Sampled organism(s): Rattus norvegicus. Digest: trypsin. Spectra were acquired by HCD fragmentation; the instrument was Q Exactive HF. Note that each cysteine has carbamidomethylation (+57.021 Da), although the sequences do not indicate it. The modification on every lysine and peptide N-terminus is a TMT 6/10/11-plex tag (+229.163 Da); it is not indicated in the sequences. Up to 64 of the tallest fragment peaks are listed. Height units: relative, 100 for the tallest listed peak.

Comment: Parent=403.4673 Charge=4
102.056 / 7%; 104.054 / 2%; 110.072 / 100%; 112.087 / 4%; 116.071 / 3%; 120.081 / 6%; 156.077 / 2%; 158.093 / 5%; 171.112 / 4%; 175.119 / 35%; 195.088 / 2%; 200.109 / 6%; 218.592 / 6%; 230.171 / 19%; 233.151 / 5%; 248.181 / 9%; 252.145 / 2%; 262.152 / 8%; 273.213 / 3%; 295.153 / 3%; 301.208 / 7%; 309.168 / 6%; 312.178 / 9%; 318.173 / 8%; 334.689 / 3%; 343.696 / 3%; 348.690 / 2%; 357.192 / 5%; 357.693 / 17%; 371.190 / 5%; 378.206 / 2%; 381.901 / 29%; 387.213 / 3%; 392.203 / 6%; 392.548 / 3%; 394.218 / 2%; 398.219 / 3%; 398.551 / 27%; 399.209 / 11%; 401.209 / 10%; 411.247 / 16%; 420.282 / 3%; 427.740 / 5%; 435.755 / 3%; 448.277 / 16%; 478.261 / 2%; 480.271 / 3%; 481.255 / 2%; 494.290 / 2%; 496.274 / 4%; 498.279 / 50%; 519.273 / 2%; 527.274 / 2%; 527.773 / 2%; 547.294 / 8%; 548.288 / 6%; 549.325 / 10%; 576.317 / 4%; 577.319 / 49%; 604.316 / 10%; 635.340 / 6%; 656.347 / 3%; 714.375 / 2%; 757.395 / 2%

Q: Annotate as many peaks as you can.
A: 110.072: imm(H), 112.087: imm(R-NH3), 158.093: y(1)-NH3, 175.119: y(1), 195.088: internal GH, 200.109: y(3)(2+), 230.171: cleaved tag, 262.152: y(2), 371.190: b(5)(2+), 399.209: y(3), 478.261: b(7)(2+), 480.271: y(4)-H2O, 481.255: y(4)-NH3, 498.279: y(4), 547.294: b(3), 548.288: b(9)-H2O(2+), 576.317: a(4), 604.316: b(4), 656.347: y(6), 757.395: y(7)

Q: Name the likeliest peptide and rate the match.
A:
- TTDGHLTGTVHSR (secure)

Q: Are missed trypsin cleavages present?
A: No, none.

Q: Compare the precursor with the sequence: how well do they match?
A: With a calculated m/z of 403.4667, the error comes to +1.6 ppm.

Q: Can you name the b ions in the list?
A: b3, b4, b5 and b7.

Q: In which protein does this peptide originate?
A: N-acyl-aromatic-L-amino acid amidohydrolase (carboxylate-forming) (Acy3, Q5M876), residues 234 to 246.